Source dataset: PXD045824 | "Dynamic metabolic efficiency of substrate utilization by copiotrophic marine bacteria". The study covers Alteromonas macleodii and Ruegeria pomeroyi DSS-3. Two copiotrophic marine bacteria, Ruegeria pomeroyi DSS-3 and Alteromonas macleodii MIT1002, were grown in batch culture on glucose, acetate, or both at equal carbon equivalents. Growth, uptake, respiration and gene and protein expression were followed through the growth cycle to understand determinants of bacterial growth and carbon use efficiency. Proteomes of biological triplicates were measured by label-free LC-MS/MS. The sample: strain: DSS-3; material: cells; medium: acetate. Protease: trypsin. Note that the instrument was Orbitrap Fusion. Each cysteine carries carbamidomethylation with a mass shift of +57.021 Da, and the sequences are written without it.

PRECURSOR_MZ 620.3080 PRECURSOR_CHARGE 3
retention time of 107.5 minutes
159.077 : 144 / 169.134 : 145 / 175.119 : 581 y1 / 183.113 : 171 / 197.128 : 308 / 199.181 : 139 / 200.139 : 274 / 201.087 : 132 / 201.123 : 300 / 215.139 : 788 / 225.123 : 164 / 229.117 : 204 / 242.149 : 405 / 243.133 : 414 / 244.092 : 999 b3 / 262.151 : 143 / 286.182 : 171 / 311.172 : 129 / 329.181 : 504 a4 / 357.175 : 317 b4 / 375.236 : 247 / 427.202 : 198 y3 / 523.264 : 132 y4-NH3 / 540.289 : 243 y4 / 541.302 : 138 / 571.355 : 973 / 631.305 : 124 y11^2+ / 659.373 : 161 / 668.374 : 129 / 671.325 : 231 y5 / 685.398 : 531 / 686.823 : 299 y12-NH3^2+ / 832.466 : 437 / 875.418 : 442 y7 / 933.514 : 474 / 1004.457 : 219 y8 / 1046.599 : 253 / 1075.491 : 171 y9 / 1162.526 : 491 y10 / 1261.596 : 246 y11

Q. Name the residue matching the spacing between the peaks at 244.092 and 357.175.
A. The residue mass of leucine or isoleucine (L/I) is 113.084, which matches the gap of 113.083.

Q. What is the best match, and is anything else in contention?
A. AGDIIQVSAEGFMLHDR
Confidence in the match: 0.99
Probable co-eluting peptide: EIIGTTAQLTFNPVISR (3+, m/z 620.68): b2 243.13; y2 262.15; y3 375.24; y5 571.36; y6 685.40; y7 832.47; y8 933.51; y9 1046.60